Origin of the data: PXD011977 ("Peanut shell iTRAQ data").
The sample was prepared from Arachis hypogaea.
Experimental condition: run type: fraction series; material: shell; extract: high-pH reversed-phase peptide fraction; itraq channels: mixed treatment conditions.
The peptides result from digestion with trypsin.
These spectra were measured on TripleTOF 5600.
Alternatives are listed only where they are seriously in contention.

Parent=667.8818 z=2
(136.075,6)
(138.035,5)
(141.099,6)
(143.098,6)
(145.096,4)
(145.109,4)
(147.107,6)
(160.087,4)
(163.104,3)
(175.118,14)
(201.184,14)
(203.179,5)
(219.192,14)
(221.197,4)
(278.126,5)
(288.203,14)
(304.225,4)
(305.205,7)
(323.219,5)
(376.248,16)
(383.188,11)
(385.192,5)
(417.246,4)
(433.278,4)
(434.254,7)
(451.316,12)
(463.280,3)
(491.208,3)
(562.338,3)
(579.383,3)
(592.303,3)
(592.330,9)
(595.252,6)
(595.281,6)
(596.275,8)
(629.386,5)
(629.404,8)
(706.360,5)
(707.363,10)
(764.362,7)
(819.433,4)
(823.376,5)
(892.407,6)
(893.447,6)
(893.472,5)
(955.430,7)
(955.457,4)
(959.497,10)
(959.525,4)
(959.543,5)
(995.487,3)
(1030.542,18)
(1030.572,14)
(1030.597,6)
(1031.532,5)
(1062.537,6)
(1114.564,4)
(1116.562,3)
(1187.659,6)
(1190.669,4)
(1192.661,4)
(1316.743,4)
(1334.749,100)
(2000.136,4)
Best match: [+304.2054]-ASGADLVEIR 90%
PTMs: an iTRAQ 8-plex tag on the N-terminus
Monoisotopic mass: 1333.7508 Da
Bond coverage: 6 of 9
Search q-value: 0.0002
Residues whose order the peaks leave open: G3-D5, L6-V7
Labelled peaks: 175.118 is y1; 288.203 is y2; 376.248 is b1; 417.246 is y3; 463.280 is b2; 629.404 is y5; 706.360 is b5; 959.525 is y9; 1334.749 is precursor